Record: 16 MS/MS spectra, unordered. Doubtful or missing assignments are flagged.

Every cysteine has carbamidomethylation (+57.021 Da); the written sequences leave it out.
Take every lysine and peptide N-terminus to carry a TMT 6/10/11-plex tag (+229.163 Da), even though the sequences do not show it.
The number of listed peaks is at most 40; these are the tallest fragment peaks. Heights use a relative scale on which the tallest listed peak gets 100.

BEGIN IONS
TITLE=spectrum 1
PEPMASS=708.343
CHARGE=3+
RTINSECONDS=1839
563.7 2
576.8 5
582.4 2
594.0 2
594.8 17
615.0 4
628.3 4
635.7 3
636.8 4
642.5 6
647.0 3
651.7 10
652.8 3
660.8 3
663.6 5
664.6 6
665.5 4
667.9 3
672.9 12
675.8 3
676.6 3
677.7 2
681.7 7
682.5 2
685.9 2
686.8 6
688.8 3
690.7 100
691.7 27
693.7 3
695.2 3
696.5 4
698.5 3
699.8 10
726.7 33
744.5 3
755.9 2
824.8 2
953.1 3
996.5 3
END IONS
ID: QQQQQQQQQQHQQSN 0.40
Fragment annotation: no assignments

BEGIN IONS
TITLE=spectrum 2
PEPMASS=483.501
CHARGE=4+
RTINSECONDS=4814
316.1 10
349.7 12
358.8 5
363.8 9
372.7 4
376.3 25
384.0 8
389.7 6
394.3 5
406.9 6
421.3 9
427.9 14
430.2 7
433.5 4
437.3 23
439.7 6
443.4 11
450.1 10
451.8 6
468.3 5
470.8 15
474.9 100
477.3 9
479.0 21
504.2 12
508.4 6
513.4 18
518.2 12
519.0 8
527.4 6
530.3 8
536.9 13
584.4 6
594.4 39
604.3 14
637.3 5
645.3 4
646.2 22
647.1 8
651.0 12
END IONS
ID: YHTIN(deam)GHNCEVK 0.98
Mods: deamidation on N5
Elemental formula: C78[13C]8H133N21[15N]2O25S
Calculated monoisotopic mass: 1929.9773 Da
Intensity explained: 27%
Stretches of unproven order: Y1-H2, E10-V11
Fragment annotation:
  376.3 y1
  604.3 y3
  508.4 y6++
  536.9 y7++
  594.4 y8++
  651.0 y9++
  530.3 b2
  316.1 b3++
  527.4 b7++
  584.4 b8++

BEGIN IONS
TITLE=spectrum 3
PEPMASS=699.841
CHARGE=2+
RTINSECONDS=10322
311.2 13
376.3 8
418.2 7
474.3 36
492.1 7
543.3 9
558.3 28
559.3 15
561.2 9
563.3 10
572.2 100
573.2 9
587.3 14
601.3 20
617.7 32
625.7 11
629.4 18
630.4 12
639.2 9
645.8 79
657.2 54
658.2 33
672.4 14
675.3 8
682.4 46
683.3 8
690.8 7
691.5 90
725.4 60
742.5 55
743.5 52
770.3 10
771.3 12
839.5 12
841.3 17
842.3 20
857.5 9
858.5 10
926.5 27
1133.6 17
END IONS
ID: QSIAIDDCTF 0.75
Fragment annotation:
  657.2 y5
  770.3 y6
  841.3 y7
  558.3 b3
  629.4 b4
  742.5 b5
  857.5 b6
  639.2 y5-H2O
  725.4 b5-NH3
  839.5 b6-H2O
  601.3 a4
  690.8 p-H2O++

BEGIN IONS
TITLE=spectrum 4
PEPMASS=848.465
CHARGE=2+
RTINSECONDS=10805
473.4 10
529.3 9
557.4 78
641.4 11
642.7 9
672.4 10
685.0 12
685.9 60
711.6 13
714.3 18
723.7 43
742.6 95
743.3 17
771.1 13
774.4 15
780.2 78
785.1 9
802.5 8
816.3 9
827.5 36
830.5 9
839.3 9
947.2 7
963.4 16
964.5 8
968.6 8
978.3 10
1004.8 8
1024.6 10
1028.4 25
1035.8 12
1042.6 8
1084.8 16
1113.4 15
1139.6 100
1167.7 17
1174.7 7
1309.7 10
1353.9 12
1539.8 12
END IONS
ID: LGEYGFQN(deam)AVLVR 0.99
Mods: deamidation on N8
Elemental formula: C75[13C]4H123N18[15N]O22
Calculated monoisotopic mass: 1694.9195 Da
Intensity explained: 29%
Stretches of unproven order: G2-E3, G5-Q7, A9-V10, L11-R13
Fragment annotation:
  557.4 y5
  672.4 y6
  1004.8 y9
  1167.7 y10
  1353.9 y12
  529.3 b3
  1024.6 b7
  1139.6 b8
  1309.7 b10

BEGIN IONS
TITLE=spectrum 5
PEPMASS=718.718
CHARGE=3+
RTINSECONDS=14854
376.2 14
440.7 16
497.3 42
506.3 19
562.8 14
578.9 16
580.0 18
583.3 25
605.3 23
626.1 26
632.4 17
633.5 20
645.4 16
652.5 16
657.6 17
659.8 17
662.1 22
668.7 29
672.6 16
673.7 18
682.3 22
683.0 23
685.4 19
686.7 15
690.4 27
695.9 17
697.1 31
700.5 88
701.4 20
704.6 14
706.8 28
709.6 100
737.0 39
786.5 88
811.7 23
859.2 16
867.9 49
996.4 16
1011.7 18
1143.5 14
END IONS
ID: IAVIGQSLFGQEVYCQL 0.90
Mods: only the fixed ones
Elemental formula: C95[13C]4H157N22[15N]O28S
Calculated monoisotopic mass: 2153.1394 Da
Intensity explained: 38%
Stretches of unproven order: I1-Q6, S7-L8, G10-Q11, C15-L17
Fragment annotation:
  583.3 y4
  682.3 y5
  996.4 y8
  1143.5 y9
  811.7 b6
  1011.7 b8
  506.3 b8++
  580.0 b9++
  672.6 b11++
  737.0 b12++
  786.5 b13++
  867.9 b14++
  497.3 b8-H2O++
  859.2 b14-H2O++

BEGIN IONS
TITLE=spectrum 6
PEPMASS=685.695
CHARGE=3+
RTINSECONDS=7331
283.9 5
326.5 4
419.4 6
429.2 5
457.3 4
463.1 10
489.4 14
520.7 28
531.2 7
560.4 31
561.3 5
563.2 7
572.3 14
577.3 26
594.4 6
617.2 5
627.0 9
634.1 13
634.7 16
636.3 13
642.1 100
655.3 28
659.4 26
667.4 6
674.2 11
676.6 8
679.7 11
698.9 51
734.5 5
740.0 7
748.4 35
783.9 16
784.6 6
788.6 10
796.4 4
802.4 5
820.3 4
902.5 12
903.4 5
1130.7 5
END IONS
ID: DGEQHEDLNEVAKL 0.99
Mods: only the fixed ones
Elemental formula: C82[13C]8H145N21[15N]2O31
Calculated monoisotopic mass: 2054.0686 Da
Intensity explained: 71%
Stretches of unproven order: D1-E3, Q4-H5
Fragment annotation:
  489.4 y2
  560.4 y3
  659.4 y4
  788.6 y5
  902.5 y6
  1130.7 y8
  531.2 b3
  796.4 b5
  463.1 b6++
  520.7 b7++
  577.3 b8++
  634.7 b9++
  748.4 b11++
  783.9 b12++
  642.1 b13+++
  698.9 y10++ or b10++
  679.7 p-H2O+++
  561.3 y3 13C
  903.4 y6 13C

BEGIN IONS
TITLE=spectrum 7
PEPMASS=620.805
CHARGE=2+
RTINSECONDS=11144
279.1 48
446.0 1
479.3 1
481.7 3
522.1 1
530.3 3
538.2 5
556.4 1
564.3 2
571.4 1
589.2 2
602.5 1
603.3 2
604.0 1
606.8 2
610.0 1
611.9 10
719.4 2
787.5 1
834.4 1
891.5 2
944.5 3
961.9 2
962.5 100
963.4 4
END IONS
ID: DFNLDGAPY 0.99
Mods: only the fixed ones
Elemental formula: C54[13C]4H82N11[15N]O18
Calculated monoisotopic mass: 1239.5975 Da
Intensity explained: 84%
Stretches of unproven order: D1-L4, G6-A7, P8-Y9
Fragment annotation:
  279.1 y2
  719.4 b4
  834.4 b5
  962.5 b7
  944.5 b7-H2O
  611.9 p-H2O++
  963.4 b7 13C

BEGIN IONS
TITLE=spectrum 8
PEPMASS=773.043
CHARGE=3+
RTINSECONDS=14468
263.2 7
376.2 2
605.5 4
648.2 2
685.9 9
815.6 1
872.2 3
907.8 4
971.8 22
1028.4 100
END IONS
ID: DRDPEEIEWDDLAQLPF 0.90
Mods: only the fixed ones
Elemental formula: C101[13C]4H154N23[15N]O35
Calculated monoisotopic mass: 2316.1113 Da
Intensity explained: 96%
Stretches of unproven order: D1-L12, P16-F17
Fragment annotation:
  263.2 y2
  376.2 y3
  872.2 b12++
  907.8 b13++
  971.8 b14++
  1028.4 b15++
  685.9 b15+++

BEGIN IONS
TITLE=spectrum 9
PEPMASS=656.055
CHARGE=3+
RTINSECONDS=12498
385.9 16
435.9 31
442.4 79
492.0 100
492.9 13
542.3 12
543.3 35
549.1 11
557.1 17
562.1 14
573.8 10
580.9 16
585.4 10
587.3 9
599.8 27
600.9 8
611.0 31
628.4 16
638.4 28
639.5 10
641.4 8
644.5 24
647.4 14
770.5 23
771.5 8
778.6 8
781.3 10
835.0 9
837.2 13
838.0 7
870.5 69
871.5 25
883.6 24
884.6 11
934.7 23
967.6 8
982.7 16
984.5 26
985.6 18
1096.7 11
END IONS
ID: NLSILLVNPEGPTLTR 0.90
Mods: only the fixed ones
Elemental formula: C85[13C]4H153N22[15N]O26
Calculated monoisotopic mass: 1965.1462 Da
Intensity explained: 61%
Stretches of unproven order: N1-L5, P9-E10, P12-R16
Fragment annotation:
  587.3 y5
  644.5 y6
  870.5 y8
  435.9 y8++
  984.5 y9
  542.3 y10++
  770.5 b5
  883.6 b6
  442.4 b6++
  982.7 b7
  492.0 b7++
  1096.7 b8
  549.1 b8++
  967.6 y9-NH3
  837.2 b14-H2O++
  771.5 b5 13C
  871.5 y8 13C
  884.6 b6 13C
  985.6 y9 13C

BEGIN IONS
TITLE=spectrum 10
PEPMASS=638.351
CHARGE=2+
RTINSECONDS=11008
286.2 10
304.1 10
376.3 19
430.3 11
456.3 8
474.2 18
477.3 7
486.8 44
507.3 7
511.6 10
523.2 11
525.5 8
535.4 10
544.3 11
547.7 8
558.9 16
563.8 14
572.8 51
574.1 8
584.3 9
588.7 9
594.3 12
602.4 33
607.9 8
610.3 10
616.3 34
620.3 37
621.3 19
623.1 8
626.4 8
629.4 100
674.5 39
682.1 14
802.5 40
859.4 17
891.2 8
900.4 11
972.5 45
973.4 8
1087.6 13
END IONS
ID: ETTIQGLDGL 0.99
Mods: only the fixed ones
Elemental formula: C52[13C]4H95N12[15N]O20
Calculated monoisotopic mass: 1274.6921 Da
Intensity explained: 47%
Stretches of unproven order: E1-I4, G9-L10
Fragment annotation:
  304.1 y3
  474.2 y5
  602.4 y6
  674.5 b4
  802.5 b5
  859.4 b6
  972.5 b7
  1087.6 b8
  286.2 y3-H2O
  456.3 y5-H2O
  584.3 y6-H2O
  900.4 y9-NH3
  629.4 p-H2O++
  973.4 b7 13C

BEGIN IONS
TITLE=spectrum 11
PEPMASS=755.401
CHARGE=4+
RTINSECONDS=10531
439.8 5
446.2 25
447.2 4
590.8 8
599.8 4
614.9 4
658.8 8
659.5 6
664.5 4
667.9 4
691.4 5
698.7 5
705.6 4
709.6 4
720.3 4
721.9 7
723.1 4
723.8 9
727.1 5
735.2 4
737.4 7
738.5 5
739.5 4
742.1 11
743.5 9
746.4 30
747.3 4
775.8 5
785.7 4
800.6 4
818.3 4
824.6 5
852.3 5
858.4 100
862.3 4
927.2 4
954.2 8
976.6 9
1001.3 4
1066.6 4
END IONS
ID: not identified

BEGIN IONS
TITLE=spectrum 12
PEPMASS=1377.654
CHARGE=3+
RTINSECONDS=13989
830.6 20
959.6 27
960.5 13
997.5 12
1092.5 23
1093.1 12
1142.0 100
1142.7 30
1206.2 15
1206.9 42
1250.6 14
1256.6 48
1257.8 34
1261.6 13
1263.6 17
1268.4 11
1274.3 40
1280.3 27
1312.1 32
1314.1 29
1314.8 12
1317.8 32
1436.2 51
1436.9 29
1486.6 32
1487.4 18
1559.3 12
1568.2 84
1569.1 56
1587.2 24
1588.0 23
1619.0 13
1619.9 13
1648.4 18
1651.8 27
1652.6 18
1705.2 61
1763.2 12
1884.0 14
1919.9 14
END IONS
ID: VSDTVVEPYNATLSVHQLVENTDETYCIDNEALY 0.90
Mods: only the fixed ones
Elemental formula: C177[13C]4H277N42[15N]O65S
Calculated monoisotopic mass: 4129.9517 Da
Intensity explained: 44%
Stretches of unproven order: V1-V6, P8-L13, S14-L18, T22-E24, C27-Y34
Fragment annotation:
  997.5 y8
  1261.6 y10
  1587.2 y27++
  830.6 b6
  959.6 b7
  1619.0 b13
  1092.5 b18++
  1142.0 b19++
  1206.2 b20++
  1263.6 b21++
  1436.2 b24++
  1486.6 b25++
  1568.2 b26++
  1314.1 b22++ or y22++
  1559.3 b26-NH3++ or b26-H2O++
  960.5 b7 13C
  1619.9 b13 13C

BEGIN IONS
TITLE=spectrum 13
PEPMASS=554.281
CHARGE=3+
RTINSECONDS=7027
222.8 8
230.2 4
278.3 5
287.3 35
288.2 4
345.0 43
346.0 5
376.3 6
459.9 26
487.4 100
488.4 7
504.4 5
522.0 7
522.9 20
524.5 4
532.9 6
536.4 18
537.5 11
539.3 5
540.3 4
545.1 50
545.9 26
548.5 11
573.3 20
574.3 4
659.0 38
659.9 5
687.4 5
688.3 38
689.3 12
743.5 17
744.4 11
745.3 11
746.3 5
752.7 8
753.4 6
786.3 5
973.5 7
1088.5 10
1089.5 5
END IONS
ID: N(deam)LDDGIDDERLR 0.40
Fragment annotation:
  222.8 y3++
  659.0 y11++
  745.3 b5
  687.4 b10++
  786.3 y6-NH3
  287.3 y4++ or b3++
  345.0 b1 or y5++
  487.4 y8++ or b7++
  545.1 y9++ or b8++
  573.3 y4 or b3
  688.3 y5 or b4
  1088.5 y9 or b8
  548.5 p-H2O+++
  746.3 b5 13C

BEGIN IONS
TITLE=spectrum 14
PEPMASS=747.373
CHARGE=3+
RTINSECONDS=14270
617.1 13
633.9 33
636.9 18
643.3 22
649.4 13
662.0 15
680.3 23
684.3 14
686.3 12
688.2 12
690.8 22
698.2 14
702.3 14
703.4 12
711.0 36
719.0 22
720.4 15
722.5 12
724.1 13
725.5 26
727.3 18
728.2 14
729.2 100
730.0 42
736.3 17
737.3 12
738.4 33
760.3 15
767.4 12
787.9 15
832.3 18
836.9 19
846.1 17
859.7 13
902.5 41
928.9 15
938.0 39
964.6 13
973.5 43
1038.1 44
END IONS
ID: SQDAEVGDGTTSVTLLAAEF 0.60
Fragment annotation:
  760.3 b5
  846.1 b15++
  902.5 b16++
  938.0 b17++
  973.5 b18++
  1038.1 b19++

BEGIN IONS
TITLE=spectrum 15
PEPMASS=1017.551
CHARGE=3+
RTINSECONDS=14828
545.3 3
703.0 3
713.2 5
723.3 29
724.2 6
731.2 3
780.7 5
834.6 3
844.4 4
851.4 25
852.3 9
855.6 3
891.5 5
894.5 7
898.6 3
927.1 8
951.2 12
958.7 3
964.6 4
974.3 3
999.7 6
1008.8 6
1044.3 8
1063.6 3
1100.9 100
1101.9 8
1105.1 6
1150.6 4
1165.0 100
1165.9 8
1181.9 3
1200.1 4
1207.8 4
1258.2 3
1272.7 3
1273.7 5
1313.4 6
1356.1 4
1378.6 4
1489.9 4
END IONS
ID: DKTISSSLAVVDLIDAIQPGCINY 0.90
Mods: only the fixed ones
Elemental formula: C129[13C]8H226N30[15N]2O43S
Calculated monoisotopic mass: 3049.6411 Da
Intensity explained: 78%
Stretches of unproven order: D1-V11, D12-L13, P19-I22, N23-Y24
Fragment annotation:
  723.3 y6
  851.4 y7
  964.6 y8
  1150.6 y10
  780.7 b11++
  894.5 b13++
  951.2 b14++
  1008.8 b15++
  1044.3 b16++
  1100.9 b17++
  1165.0 b18++
  1378.6 b22++
  898.6 b4-H2O
  1272.7 b8-H2O
  1273.7 b8-NH3
  999.7 b15-H2O++
  724.2 y6 13C
  852.3 y7 13C

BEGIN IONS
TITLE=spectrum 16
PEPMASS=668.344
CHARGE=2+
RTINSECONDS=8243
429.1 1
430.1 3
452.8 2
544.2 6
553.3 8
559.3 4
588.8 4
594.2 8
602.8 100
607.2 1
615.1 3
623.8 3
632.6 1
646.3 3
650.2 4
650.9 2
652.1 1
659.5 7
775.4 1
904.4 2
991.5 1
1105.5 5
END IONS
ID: ETVSEESNVL 0.90
Mods: only the fixed ones
Elemental formula: C53[13C]4H95N12[15N]O23
Calculated monoisotopic mass: 1334.6768 Da
Intensity explained: 18%
Stretches of unproven order: E1-V3, V9-L10
Fragment annotation:
  559.3 b3
  646.3 b4
  775.4 b5
  904.4 b6
  991.5 b7
  1105.5 b8
  544.2 y5-NH3
  659.5 p-H2O++

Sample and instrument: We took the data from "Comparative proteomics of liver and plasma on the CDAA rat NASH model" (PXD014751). The sample was prepared from Rattus norvegicus. Rats were fed a choline-deficient L-amino acid-defined (CDAA) diet with cholesterol to induce NASH or a choline-supplemented (CSAA) control diet, and liver and plasma were profiled by TMT proteomics at 12 weeks to find fibrosis-predictive plasma biomarkers. Healthy and diseased animals were distributed equally across TMT plexes, and the results were integrated with liver RNA-Seq and histology. Protease used: trypsin. Mass spectrometer: Orbitrap Fusion Lumos. Fragmentation method: CID. MS2 resolution: low (0.5 m/z tolerance).